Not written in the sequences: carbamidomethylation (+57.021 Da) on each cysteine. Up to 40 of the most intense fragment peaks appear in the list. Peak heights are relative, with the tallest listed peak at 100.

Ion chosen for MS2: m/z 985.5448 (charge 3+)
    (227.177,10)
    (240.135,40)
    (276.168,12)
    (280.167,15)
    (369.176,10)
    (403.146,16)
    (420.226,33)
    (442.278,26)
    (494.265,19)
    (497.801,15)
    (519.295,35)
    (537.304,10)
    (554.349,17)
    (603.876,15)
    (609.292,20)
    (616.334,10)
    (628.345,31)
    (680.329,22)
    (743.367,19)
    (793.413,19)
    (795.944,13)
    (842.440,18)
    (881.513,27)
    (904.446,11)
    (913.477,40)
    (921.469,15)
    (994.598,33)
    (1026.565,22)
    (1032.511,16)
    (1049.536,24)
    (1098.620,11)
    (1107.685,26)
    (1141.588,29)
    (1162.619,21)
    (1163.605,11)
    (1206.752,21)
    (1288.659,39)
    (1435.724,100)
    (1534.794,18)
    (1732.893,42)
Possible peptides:
* LPGLNTATILLVGTEDALLQQLADSM(ox)LK (90%)
PTMs: oxidation on M26; Formula: C130H224N32O43S; Monoisotopic mass: 2953.6046 Da; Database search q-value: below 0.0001; Protein: Centromere protein M (CENPM, Q9NSP4); Protein's organism: Homo sapiens; Stretches of unproven order: L1-I9, G13-L18, S25-K28
Peaks accounted for:
403.15	int. GTED
494.27	y4
609.29	y5
616.33	y6-CH4SO
680.33	y6
793.41	y7
881.51	b9
904.45	y8-NH3
921.47	y8
994.60	b10
1032.51	y9-NH3
1049.54	y9
1098.62	y10-CH4SO
1107.69	b11
1162.62	y10
1206.75	b12

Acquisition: The sample analysed here came from Homo sapiens. Recorded for this sample: time: 3 h; method: label-free. The proteins underwent trypsin digestion. Acquired with HCD fragmentation.